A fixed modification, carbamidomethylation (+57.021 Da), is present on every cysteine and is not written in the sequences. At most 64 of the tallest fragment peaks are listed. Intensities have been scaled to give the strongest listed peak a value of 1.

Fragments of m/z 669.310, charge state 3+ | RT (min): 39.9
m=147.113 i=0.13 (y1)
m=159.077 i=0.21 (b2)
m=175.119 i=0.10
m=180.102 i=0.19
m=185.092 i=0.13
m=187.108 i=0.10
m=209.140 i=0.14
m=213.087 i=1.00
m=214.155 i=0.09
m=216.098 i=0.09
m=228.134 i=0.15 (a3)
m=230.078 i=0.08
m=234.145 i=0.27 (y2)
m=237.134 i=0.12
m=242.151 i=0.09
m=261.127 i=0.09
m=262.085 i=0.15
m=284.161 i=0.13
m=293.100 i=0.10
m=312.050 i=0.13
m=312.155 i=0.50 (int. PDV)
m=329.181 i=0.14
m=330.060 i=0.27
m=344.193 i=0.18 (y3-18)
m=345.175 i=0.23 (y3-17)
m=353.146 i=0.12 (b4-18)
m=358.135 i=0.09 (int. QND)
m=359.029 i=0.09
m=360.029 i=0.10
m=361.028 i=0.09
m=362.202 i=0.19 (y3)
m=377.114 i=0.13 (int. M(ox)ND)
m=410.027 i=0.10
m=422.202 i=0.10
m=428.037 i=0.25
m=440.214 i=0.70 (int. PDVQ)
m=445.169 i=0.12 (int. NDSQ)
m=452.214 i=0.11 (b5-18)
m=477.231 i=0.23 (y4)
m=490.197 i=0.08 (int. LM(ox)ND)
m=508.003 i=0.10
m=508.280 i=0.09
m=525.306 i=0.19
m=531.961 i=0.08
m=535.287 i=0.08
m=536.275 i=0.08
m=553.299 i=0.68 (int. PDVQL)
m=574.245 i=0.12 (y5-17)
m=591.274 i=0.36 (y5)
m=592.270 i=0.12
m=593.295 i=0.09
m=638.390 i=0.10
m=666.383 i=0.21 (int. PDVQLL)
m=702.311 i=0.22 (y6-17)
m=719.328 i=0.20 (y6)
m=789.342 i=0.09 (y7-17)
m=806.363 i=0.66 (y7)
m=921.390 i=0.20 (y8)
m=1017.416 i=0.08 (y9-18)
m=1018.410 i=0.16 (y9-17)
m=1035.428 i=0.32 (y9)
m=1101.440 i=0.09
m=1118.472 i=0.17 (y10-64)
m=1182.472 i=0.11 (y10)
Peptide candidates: {"SAPDVQLLM(ox)NDSQNDQSK": "99%"}
Modified residues: oxidation on M9
Elemental formula: C80H132N24O34S
Explained intensity: 59%
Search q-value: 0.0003
Neutral mass: 2004.908 Da

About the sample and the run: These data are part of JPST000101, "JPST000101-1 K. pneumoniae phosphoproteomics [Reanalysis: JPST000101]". The specimen is from Klebsiella pneumoniae. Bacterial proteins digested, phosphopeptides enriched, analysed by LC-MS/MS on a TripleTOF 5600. Conditions of this sample: extract: phosphopeptide enrichment. The protease used was trypsin. Instrument = TripleTOF 5600.